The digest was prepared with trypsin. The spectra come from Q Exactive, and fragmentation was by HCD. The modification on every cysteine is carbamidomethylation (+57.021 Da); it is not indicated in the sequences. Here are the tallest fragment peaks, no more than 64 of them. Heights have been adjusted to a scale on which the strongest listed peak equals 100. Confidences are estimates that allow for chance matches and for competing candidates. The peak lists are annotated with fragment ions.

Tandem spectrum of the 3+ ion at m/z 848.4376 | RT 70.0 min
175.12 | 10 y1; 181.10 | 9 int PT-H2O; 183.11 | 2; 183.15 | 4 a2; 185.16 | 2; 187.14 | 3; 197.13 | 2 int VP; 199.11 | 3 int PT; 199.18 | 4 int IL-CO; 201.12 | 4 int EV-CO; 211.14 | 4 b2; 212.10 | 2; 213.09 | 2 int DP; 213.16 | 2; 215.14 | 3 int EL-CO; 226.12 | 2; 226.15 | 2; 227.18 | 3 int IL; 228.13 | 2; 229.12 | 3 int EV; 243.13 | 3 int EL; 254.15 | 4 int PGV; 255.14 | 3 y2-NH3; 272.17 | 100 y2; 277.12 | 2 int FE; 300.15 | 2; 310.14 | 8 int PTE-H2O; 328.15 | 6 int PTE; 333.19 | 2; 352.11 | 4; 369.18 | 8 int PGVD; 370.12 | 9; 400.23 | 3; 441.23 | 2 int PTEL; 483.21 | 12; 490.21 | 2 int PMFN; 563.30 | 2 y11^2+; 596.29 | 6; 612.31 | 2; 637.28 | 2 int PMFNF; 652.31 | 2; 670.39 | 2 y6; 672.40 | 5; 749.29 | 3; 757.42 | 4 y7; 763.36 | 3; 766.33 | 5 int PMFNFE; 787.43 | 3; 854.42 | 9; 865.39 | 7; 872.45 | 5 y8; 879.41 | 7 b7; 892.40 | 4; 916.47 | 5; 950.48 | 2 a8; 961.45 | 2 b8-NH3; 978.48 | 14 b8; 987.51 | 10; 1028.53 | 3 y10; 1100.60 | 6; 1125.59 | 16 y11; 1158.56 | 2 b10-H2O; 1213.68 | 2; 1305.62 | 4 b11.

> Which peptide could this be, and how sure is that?
IPMFNFEVPTELPGVDSGILDPR, probability 99%